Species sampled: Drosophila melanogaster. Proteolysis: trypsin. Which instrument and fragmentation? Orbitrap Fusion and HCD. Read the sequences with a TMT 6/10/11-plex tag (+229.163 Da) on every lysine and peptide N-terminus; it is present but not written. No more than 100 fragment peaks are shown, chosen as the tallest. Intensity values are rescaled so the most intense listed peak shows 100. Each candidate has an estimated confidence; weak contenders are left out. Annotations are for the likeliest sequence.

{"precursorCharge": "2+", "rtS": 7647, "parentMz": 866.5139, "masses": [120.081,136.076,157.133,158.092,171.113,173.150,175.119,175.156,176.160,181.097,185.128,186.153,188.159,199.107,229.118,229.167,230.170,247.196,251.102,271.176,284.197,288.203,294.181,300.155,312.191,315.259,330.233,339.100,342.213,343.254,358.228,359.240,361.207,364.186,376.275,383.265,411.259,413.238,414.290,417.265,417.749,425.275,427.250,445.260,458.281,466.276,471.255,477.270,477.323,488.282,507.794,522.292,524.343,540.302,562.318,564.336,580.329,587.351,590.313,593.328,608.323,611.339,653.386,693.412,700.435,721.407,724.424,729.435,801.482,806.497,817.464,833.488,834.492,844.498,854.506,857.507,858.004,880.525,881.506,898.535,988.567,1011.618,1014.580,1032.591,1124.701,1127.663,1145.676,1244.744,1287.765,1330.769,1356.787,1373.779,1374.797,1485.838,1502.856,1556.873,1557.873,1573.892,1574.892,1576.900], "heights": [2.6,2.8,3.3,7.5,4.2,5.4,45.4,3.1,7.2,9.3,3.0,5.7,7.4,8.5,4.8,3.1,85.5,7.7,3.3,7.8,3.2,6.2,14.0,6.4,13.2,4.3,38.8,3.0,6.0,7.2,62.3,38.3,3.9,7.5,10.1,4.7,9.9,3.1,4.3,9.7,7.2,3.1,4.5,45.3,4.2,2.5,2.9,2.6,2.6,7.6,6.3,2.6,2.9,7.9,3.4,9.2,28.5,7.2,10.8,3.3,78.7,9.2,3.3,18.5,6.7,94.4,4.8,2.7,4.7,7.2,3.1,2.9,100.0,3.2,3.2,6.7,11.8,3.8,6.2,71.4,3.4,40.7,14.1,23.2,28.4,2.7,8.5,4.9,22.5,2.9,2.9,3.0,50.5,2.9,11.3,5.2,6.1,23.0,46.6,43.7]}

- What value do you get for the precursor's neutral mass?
  1731.013 Da = 2 × (m/z − 1.00728).

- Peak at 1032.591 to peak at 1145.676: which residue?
  A residue mass of 113.084, that of leucine or isoleucine (L/I), matches the observed gap of 113.085.

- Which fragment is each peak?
  136.076 (Y immonium); 157.133 (internal-AL-CO); 158.092 (y1-NH3); 171.113 (internal-PT-CO); 175.119 (y1); 181.097 (internal-PT-H2O); 185.128 (internal-AL); 199.107 (internal-PT); 229.118 (internal-VE); 230.170 (tag ion); 251.102 (internal-SY); 271.176 (y2-NH3); 288.203 (y2); 294.181 (internal-LPT-H2O); 300.155 (internal-VEA); 312.191 (internal-LPT); 330.233 (a1); 342.213 (y3-NH3); 358.228 (b1); 359.240 (y3); 364.186 (internal-SYI); 411.259 (internal-PTIV); 413.238 (internal-IVEA); 417.265 (a2); 425.275 (internal-ILPT); 427.250 (b2-H2O); 445.260 (b2); 471.255 (y4-NH3); 477.270 (internal-SYIL); 488.282 (y4); 540.302 (internal-PTIVE); 580.329 (a3); 587.351 (y5); 590.313 (b3-H2O); 608.323 (b3); 611.339 (internal-PTIVEA); 693.412 (a4); 700.435 (y6); 721.407 (b4); 801.482 (y7); 806.497 (a5); 817.464 (b5-NH3); 834.492 (b5); 857.507 (prec-H2O++); 858.004 (prec-NH3++); 880.525 (y8-H2O); 881.506 (y8-NH3); 898.535 (y8); 1011.618 (y9); 1014.580 (b7-H2O); 1032.591 (b7); 1124.701 (y10); 1127.663 (b8-H2O); 1145.676 (b8); 1244.744 (b9); 1287.765 (y11); 1373.779 (b10); 1374.797 (y12)

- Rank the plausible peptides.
  QSYILPTIVEALR - very high

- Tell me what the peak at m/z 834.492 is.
  The peak at m/z 834.492 is the ion b5, which here means the first 5 residues (QSYIL), charge 1+.